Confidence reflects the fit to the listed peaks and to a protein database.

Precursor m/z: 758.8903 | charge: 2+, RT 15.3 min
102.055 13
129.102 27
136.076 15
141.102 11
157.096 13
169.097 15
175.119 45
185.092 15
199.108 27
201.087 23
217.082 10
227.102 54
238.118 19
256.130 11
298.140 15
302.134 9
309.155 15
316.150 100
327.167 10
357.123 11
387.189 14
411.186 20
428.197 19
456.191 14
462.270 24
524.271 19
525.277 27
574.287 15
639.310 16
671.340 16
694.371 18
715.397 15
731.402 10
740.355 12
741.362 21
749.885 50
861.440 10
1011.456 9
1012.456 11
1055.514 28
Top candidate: ELQRELGNDVTSR - 0.90
Modified residues: none
Formula: C61H105N21O24
Backbone bonds with an ion: 4 of 12
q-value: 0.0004
Protein match: Histone family protein DNA-binding protein (Amuc_0854, B2UQF2)
Observed mass: 1515.766 Da
Stretches of unproven order: L2-E5, L6-D9, V10-S12
Interpreted peaks: 102.055 a1; 175.119 y1; 298.140 int. DVT-H2O; 316.150 int. DVT; 462.270 y4; 639.310 b5-NH3; 694.371 y12^2; 749.885 precursor-H2O^2; 861.440 y8; 1055.514 b9

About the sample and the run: The sample material stems from Akkermansia muciniphila ATCC BAA-835. Conditions of this sample: strain: MucT (ATCC BAA-835); material: cells; medium: basal medium; treatment: vehicle control; time: 21 h. The proteins underwent trypsin digestion. Acquisition details: instrument Orbitrap Exploris 480, fragmentation HCD.